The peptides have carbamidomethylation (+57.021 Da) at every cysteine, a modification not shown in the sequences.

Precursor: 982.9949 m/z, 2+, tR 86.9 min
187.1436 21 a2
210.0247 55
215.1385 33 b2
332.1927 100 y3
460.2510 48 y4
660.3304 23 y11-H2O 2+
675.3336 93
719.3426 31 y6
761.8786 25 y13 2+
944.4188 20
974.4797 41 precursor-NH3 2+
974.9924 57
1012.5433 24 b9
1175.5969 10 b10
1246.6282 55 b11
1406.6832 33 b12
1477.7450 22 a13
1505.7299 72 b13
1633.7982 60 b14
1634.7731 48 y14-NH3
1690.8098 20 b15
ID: TLVEGQRVEYACVQGQK, 99%
Molecular formula: C83H137N25O28S | Precursor error: -1.7 ppm | Backbone bonds with an ion: 9 of 16 | Protein match: Major cold shock protein (cspA-I, Q88MP8) | Taxon: Pseudomonas putida

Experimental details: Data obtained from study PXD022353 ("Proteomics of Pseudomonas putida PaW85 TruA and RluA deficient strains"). Derived from Pseudomonas putida KT2440. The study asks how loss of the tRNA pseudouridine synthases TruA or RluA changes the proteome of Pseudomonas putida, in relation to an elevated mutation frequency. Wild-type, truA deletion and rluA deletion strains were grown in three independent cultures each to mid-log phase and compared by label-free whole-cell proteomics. Digest: trypsin. These spectra were measured on LTQ Orbitrap XL.